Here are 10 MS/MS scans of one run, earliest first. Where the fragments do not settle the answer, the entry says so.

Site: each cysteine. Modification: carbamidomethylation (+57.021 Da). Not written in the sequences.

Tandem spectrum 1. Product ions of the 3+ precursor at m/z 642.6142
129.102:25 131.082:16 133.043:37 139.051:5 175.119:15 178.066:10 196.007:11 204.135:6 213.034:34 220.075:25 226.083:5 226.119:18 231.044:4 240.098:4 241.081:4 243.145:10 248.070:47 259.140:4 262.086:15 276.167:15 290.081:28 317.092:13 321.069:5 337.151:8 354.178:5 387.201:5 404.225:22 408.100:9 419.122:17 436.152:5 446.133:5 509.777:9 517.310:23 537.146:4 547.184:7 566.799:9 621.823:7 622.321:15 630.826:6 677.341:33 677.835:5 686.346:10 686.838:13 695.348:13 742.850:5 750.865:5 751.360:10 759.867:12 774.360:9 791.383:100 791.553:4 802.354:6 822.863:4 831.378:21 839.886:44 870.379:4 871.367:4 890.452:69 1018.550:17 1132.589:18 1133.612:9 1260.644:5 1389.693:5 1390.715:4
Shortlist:
1) SCCEEQNKVNCLQTR, 99%
PTMs: only the fixed ones
Elemental formula: C73H124N26O29S3
Precursor neutral mass: 1924.821 Da
Order not shown by the fragments: S1-C2
Fragment matches:
791.383: y(6)+
890.452: y(7)+
248.070: b(2)+
839.886: y(13)++
133.043: Imm-C(cam)
677.341: y(5)+
290.081: int. CE
220.075: a(2)+
517.310: y(4)+
404.225: y(3)+
831.378: y(13)-NH3++
1132.589: y(9)+
1018.550: y(8)+
419.122: int. CEE
622.321: y(10)-NH3++
276.167: y(2)+
175.119: y(1)+
262.086: int. CE-CO
695.348: y(11)++
686.838: y(11)-NH3++
759.867: y(12)++
686.346: y(11)-H2O++
751.360: y(12)-NH3++
243.145: int. NK
408.100: b(3)+
566.799: y(9)++
509.777: y(8)++
774.360: y(6)-NH3+
621.823: y(10)-H2O++
547.184: int. CEEQ
630.826: y(10)++
1260.644: y(10)+
1389.693: y(11)+
321.069: int. CC
750.865: y(12)-H2O++
387.201: y(3)-NH3+
537.146: b(4)+
259.140: y(2)-NH3+

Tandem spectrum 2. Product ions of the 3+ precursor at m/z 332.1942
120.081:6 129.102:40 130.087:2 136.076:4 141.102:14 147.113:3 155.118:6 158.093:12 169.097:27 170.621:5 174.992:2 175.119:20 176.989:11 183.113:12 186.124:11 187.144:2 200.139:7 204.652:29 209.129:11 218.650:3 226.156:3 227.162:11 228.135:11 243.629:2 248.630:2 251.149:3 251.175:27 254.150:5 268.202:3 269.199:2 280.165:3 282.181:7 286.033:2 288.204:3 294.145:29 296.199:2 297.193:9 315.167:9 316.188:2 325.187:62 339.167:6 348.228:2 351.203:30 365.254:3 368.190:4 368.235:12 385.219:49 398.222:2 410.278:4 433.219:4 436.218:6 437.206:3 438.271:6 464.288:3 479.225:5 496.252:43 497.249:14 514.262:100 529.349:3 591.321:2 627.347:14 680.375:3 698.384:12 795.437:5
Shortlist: no peptide assigned
Precursor neutral mass: 993.561 Da

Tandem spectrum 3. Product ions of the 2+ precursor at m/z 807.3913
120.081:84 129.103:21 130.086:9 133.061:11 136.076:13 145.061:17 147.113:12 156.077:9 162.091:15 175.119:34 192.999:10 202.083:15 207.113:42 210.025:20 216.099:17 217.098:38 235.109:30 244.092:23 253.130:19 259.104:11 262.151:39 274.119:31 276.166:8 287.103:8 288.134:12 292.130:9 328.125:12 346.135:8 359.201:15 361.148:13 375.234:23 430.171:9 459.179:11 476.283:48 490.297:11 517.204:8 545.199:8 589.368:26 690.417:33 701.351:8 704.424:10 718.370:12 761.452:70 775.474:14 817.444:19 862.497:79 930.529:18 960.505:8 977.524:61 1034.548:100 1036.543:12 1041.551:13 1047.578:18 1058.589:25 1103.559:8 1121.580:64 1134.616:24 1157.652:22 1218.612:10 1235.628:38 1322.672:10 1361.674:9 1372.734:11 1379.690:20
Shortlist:
1) AYGSHCYALFLSPK, 45%
Precursor neutral mass: 1612.768 Da
Fragment matches:
120.081: Imm-F
207.113: a(2)+
1235.628: y(10)+
217.098: b(2)-H2O+
274.119: b(3)-H2O+
235.109: b(2)+
129.103: y(1)-H2O+
1379.690: y(12)+
775.474: y(7)+
361.148: b(4)-H2O+
136.076: Imm-Y
147.113: y(1)+
1322.672: y(11)+
1218.612: y(10)-NH3+
704.424: y(6)+
292.130: b(3)+
130.086: y(1)-NH3+
1361.674: y(12)-H2O+

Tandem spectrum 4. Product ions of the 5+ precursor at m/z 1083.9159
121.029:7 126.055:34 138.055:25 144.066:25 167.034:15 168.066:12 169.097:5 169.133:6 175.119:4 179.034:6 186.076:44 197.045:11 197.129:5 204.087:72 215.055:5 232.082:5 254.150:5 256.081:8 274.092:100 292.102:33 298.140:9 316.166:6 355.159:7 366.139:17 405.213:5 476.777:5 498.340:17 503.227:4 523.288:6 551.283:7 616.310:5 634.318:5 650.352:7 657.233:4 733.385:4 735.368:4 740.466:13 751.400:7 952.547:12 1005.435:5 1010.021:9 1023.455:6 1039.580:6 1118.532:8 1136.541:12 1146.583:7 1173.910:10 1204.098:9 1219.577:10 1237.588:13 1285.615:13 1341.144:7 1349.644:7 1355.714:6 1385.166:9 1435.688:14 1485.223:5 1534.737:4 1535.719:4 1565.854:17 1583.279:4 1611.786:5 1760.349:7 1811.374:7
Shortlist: no confident match
Precursor neutral mass: 5414.543 Da

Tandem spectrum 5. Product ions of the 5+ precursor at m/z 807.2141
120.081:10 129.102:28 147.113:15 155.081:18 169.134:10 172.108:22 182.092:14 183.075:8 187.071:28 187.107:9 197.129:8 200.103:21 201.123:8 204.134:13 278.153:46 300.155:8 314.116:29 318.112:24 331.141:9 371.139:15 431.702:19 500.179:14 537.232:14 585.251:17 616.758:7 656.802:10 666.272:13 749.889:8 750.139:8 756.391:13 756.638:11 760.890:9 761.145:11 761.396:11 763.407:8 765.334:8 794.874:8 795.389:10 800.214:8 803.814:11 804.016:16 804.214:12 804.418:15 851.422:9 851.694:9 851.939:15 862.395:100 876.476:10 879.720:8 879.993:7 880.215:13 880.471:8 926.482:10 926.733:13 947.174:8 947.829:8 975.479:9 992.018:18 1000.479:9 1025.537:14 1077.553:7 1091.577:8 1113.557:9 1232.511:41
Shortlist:
1) QAMGELSELSFHYLIMAKGVIVRSGTHTLPVESGDMK, 90%
PTMs: none
Elemental formula: C177H287N47O54S3
Precursor neutral mass: 4031.034 Da
Order not shown by the fragments: Q1-A2, G4-F11, H12-M16, A17-K18, G19-T28, S33-D35
Fragment matches:
862.395: y(8)+
278.153: y(2)+
314.116: b(3)-NH3+
129.102: y(1)-H2O+
187.071: int. GE
318.112: int. MGE
172.108: a(2)+
200.103: b(2)+
431.702: y(8)++
992.018: y(19)++
585.251: int. PVESGD
804.016: precursor-NH3^5 isotope
147.113: y(1)+
371.139: b(4)-NH3+
804.418: precursor-NH3^5 3rd isotope
182.092: b(2)-H2O+
537.232: y(5)+
500.179: b(5)-NH3+
666.272: y(6)+
804.214: precursor-NH3^5 2nd isotope
803.814: precursor-NH3^5
656.802: b(12)-H2O++
169.134: int. PV-CO
120.081: Imm-F
975.479: y(9)+
331.141: b(3)+
851.422: b(15)-H2O++
300.155: int. GEL
947.174: y(26)+++
794.874: b(14)-H2O++
197.129: int. PV
1091.577: y(21)++
765.334: y(7)+
201.123: int. LS
183.075: b(2)-NH3+

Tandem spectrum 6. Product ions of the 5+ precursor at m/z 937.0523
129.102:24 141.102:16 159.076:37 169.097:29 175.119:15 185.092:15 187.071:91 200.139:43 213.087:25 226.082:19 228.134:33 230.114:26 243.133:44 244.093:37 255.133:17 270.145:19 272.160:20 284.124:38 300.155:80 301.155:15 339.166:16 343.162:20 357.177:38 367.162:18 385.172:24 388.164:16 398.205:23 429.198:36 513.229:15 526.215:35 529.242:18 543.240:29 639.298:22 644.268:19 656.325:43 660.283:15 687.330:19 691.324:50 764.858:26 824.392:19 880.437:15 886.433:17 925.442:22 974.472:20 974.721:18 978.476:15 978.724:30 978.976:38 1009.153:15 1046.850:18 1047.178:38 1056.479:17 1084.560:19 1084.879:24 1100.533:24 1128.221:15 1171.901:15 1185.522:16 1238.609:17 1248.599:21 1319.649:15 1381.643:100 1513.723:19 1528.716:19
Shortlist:
1) DALENIDPATQMMILNCIYFKGSWVNKFPVEMTHNHNFR, 98%
PTMs: only the fixed ones
Elemental formula: C209H314N56O59S4
Precursor neutral mass: 4680.225 Da
Order not shown by the fragments: D1-A2, D7-Q11, M13-I14, N16-I18, Y19-K21, G22-K27, P29-V30, N35-F38
Fragment matches:
1381.643: y(11)+
187.071: b(2)+
300.155: b(3)+
691.324: y(11)++
243.133: int. LE
200.139: int. NI-CO
656.325: b(6)+
284.124: int. DPA
1047.178: y(25)+++ isotope
357.177: int. LEN
159.076: a(2)+
244.093: int. EN
429.198: b(4)+
526.215: b(5)-NH3+
228.134: int. NI
543.240: b(5)+
169.097: int. PA
764.858: y(12)++
230.114: int. TQ
213.087: int. DP
385.172: int. DPAT
1100.533: y(18)++
398.205: int. PATQ
925.442: y(7)+
639.298: b(6)-NH3+
272.160: a(3)+
343.162: int. NID
226.082: int. EN-H2O
824.392: y(6)+
270.145: int. PAT
687.330: y(5)+
1528.716: y(12)+
1046.850: y(25)+++
529.242: int. PATQM
1056.479: y(8)+
141.102: int. PA-CO
339.166: int. LEN-H2O
1185.522: y(9)+
388.164: int. LNC
1319.649: y(21)++
1128.221: y(27)+++
175.119: y(1)+
1171.901: y(28)+++
660.283: int. PATQMM
185.092: int. DP-CO
1009.153: y(24)+++

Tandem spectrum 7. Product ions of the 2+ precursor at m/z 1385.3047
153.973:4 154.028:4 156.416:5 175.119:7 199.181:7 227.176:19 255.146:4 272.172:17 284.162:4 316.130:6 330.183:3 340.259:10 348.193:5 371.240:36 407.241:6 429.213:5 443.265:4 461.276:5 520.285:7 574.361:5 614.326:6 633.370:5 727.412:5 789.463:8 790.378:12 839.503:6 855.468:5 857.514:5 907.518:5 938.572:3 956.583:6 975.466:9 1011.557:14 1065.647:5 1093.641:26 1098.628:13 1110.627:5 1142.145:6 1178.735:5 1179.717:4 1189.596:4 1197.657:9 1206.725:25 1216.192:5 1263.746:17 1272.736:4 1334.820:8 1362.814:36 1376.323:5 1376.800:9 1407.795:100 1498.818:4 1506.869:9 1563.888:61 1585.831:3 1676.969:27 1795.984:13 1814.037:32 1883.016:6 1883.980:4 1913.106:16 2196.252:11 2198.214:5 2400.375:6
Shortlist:
1) LLLFSPSVVHLGVPLSVGVQLQDVPR, 99%
PTMs: none
Elemental formula: C129H213N33O34
Precursor neutral mass: 2768.595 Da
Order not shown by the fragments: P6-V8, P14-L15, G18-V19, Q22-D23
Fragment matches:
1407.795: y(13)+
1563.888: y(15)+
371.240: y(3)+
1362.814: b(13)+
1814.037: y(17)+
1676.969: y(16)+
1093.641: b(10)+
1206.725: b(11)+
227.176: b(2)+
272.172: y(2)+
1263.746: b(12)+
1913.106: y(18)+
1011.557: y(9)+
1098.628: y(21)++
2196.252: y(21)+
340.259: b(3)+
1376.800: precursor-NH3++
1506.869: y(14)+
1197.657: y(11)+
1334.820: a(13)+
175.119: y(1)+
199.181: a(2)+
520.285: int. PSVVH
956.583: b(9)+
1142.145: y(22)++
614.326: y(5)+
407.241: int. VHLG
839.503: b(8)-H2O+
855.468: y(7)+
857.514: b(8)+
1065.647: a(10)+
1110.627: y(10)+
574.361: b(5)+
1178.735: a(11)+
907.518: y(17)++
461.276: int. LLFS
727.412: y(6)+
633.370: int. PSVVHL
348.193: int. LFS
284.162: int. PSV
255.146: y(2)-NH3+
938.572: b(9)-H2O+
330.183: int. LFS-H2O

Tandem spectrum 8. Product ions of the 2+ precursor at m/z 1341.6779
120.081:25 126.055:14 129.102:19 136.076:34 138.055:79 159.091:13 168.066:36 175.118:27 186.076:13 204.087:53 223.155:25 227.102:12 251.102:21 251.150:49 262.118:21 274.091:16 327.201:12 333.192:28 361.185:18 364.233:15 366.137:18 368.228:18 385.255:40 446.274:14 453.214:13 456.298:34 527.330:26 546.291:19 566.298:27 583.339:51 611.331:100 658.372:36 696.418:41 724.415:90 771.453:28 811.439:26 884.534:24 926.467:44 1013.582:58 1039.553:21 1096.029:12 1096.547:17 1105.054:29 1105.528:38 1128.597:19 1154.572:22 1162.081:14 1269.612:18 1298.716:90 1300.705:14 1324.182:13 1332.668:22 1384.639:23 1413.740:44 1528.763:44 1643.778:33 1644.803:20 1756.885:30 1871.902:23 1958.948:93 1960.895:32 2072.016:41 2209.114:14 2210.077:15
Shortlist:
1) FGGVLHLSDLDDDGLDEIIMAAPLR, 99%
PTMs: none
Elemental formula: C118H188N30O39S
Precursor neutral mass: 2681.341 Da
Order not shown by the fragments: F1-G3, G14-L15, P23-L24
Fragment matches:
611.331: b(6)+
1958.948: y(18)+
1298.716: y(12)+
724.415: b(7)+
1013.582: y(9)+
583.339: a(6)+
251.150: int. LH
926.467: b(9)+
1528.763: y(14)+
1413.740: y(13)+
2072.016: y(19)+
696.418: a(7)+
385.255: y(3)+
658.372: y(6)+
456.298: y(4)+
1643.778: y(15)+
1756.885: y(16)+
1105.054: y(20)++
771.453: y(7)+
333.192: a(4)+
175.118: y(1)+
527.330: y(5)+
811.439: b(8)+
120.081: Imm-F
223.155: int. LH-CO
884.534: y(8)+
1384.639: b(13)+
1871.902: y(17)+
1154.572: b(11)+
1332.668: precursor-H2O++
1039.553: b(10)+
262.118: b(3)+
1128.597: y(10)+
368.228: y(3)-NH3+
1269.612: b(12)+
361.185: b(4)+
1096.547: y(20)-NH3++
364.233: int. LHL
2209.114: y(20)+
1096.029: y(20)-H2O++
327.201: int. GGVL

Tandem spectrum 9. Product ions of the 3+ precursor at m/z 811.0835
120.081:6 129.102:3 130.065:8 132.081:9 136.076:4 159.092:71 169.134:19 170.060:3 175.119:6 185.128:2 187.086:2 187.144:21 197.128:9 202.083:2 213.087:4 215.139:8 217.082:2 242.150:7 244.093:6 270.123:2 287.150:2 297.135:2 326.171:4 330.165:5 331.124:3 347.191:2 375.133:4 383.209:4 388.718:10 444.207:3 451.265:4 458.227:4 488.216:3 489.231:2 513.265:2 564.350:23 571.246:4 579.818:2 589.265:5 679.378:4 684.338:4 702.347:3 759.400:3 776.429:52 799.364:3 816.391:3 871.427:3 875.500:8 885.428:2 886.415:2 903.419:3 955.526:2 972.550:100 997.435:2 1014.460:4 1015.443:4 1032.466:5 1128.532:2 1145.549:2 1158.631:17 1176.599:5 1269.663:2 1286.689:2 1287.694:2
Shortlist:
1) TIDQMLNSELQWPVPDIYLR, 99%
PTMs: none
Elemental formula: C110H171N27O33S
Precursor neutral mass: 2430.229 Da
Order not shown by the fragments: T1-I2, Y18-L19
Fragment matches:
972.550: y(8)+
159.092: Imm-W
776.429: y(6)+
564.350: y(4)+
187.144: a(2)+
1158.631: y(9)+
388.718: y(6)++
197.128: b(2)-H2O+
215.139: b(2)+
875.500: y(7)+
242.150: int. LQ
175.119: y(1)+
244.093: int. DQ
589.265: b(5)+
1032.466: b(9)+
330.165: b(3)+
1015.443: b(9)-NH3+
375.133: int. DQM
458.227: b(4)+
451.265: y(3)+
1014.460: b(9)-H2O+
383.209: int. WPV
326.171: int. PDI
684.338: b(6)-H2O+
679.378: y(5)+
136.076: Imm-Y
213.087: int. PD
759.400: y(6)-NH3+
488.216: int. IDQM
702.347: b(6)+
331.124: int. NSE
799.364: b(7)-NH3+
444.207: int. LNSE
816.391: b(7)+
903.419: b(8)+
489.231: int. PDIY
202.083: int. NS
1287.694: y(10)+ isotope
217.082: int. SE
1286.689: y(10)+
955.526: y(8)-NH3+
1128.532: b(10)-NH3+
579.818: y(9)++
1145.549: b(10)+
1269.663: y(10)-NH3+

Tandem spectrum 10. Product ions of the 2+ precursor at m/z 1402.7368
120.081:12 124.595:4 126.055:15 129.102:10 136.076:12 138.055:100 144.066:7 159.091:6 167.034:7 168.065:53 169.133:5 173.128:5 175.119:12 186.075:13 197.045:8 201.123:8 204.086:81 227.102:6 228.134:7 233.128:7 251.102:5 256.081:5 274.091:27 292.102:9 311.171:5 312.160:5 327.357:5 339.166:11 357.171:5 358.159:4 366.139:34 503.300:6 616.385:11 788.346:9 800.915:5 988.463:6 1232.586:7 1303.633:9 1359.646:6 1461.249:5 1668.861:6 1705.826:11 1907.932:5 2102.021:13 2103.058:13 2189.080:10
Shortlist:
1) KNIFISPVSISMALAMLSLGTCGHTR, 90%
PTMs: only the fixed ones
Elemental formula: C122H206N34O35S3
Precursor neutral mass: 2803.459 Da
Order not shown by the fragments: K1-F4, P7-I10, S11-L14, M16-L17, S18-L19, G20-T25
Fragment matches:
2102.021: y(20)+
120.081: Imm-F
175.119: y(1)+
1705.826: y(16)+
616.385: b(5)+
2189.080: y(21)+
788.346: y(7)+
1303.633: y(12)+
1232.586: y(11)+
503.300: b(4)+
988.463: y(9)+

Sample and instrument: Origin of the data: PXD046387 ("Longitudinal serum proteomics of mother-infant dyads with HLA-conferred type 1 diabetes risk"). The sample analysed here came from Homo sapiens. Serum diluted in 8 M urea, reduced (DTT), alkylated (IAA), trypsin digested, SepPak desalted; 500 ng on EASY-nLC 1200 with 40 cm C18 column, Q Exactive HF, data-dependent top-15 HCD. Proteolysis was carried out with trypsin. Fragmentation was carried out by HCD, with Q Exactive HF as the instrument.